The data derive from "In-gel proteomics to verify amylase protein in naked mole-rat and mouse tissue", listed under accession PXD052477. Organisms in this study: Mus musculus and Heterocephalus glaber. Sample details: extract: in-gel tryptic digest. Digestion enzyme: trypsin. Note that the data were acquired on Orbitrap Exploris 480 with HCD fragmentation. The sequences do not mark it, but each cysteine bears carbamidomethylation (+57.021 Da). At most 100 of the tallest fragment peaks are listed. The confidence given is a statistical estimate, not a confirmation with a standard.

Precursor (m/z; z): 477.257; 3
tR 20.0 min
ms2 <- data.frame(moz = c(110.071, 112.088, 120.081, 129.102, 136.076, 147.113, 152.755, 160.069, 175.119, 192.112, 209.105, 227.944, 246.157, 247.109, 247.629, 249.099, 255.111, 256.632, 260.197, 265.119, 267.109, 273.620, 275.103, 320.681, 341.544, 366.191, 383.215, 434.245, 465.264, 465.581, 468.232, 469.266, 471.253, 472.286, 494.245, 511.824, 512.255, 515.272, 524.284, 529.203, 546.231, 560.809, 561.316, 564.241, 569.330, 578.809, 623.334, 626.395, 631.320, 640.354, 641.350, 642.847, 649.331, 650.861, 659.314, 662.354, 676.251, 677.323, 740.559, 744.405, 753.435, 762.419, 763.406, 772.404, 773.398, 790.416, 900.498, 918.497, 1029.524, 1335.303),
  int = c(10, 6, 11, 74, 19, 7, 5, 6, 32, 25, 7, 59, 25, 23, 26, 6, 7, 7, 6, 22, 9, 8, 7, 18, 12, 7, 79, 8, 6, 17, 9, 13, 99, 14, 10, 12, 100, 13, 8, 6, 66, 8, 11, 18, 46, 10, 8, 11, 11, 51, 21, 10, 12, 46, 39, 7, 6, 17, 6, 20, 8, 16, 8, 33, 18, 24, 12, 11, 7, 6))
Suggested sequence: EYDRLLKEHAR
Confidence: very high, 99%
Formula: C62H100N20O19; Calculated monoisotopic mass: 1428.7474 Da; Intensity explained: 73%; Cleavages seen: 10 of 10; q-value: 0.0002; Taxon: Heterocephalus glaber; Precursor neutral mass: 1428.749 Da; Residues whose order the peaks leave open: none
Assigned peaks: 512.255 = y4 | 471.253 = prec-H2O+++ | 383.215 = y3 | 546.231 = b4-H2O | 640.354 = y5 | 569.330 = y9++ | 650.861 = y10++ | 659.314 = b5-H2O | 772.404 = b6-H2O | 175.119 = y1 | 247.629 = y4-H2O++ | 246.157 = y2 | 192.112 = y3++ | 790.416 = b6 | 265.119 = a2 | 136.076 = Y immonium | 320.681 = y5++ | 564.241 = b4 | 773.398 = b6-NH3 | 677.323 = b5 | 762.419 = a6 | 515.272 = b8-H2O++ | 341.544 = y8+++ | 900.498 = b7-H2O | 511.824 = y8++ | 649.331 = a5 | 561.316 = y9-NH3++ isotope | 918.497 = b7 | 110.071 = H immonium | 494.245 = y4-H2O | 267.109 = int EH | 434.245 = y10+++ | 623.334 = y5-NH3 | 524.284 = b8++ | 273.620 = b4-H2O++ | 560.809 = y9-NH3++ | 753.435 = y6 | 256.632 = y4++ | 209.105 = int HA | 275.103 = b2-H2O | 366.191 = y3-NH3 | 1029.524 = b8-H2O | 249.099 = int EH-H2O | 112.088 = R-NH3 immonium